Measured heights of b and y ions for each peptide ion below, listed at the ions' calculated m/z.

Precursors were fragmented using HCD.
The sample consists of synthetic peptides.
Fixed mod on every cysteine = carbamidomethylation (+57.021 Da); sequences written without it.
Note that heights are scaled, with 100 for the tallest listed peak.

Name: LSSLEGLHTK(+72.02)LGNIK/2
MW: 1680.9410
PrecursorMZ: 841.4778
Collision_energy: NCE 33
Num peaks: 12
147.113 100 y1
201.123 66 b2
260.197 39 y2
288.155 26 b3
431.261 53 y4
576.840 37 y10^2+
744.461 31 y6
845.509 65 y7
982.568 100 y8
1152.674 78 y10
1281.716 43 y11
1422.759 44 b13

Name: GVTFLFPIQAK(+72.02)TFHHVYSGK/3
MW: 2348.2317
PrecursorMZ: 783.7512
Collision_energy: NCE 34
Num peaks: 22
147.113 19 y1
157.097 33 b2
204.134 19 y2
258.145 61 b3
291.166 39 y3
405.213 14 b4
454.230 58 y4
553.298 22 y5
673.846 9 y11^2+
690.357 39 y6
737.875 11 y12^2+
794.418 16 y13^2+
827.416 31 y7
842.944 100 y14^2+
916.478 45 y15^2+
974.484 20 y8
1075.532 27 y9
1275.648 26 y10
1346.685 37 y11
1474.744 26 y12
1587.828 6 y13
1684.881 13 y14

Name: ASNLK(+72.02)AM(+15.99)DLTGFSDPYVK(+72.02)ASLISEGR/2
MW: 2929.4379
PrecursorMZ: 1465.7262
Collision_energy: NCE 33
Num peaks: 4
232.140 16 y2
273.119 36 b3
361.183 18 y3
386.203 100 b4

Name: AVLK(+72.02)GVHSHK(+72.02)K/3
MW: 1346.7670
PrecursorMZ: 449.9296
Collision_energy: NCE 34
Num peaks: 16
147.113 28 y1
171.113 47 b2
286.164 2 y4^2+
347.229 56 y2
354.693 22 y5^2+
404.227 4 y6^2+
432.738 29 y7^2+
484.288 33 y3
532.796 97 y8^2+
571.320 46 y4
589.338 64 y9^2+
638.872 3 y10^2+
708.379 48 y5
807.447 8 y6
864.469 100 y7
1064.585 20 y8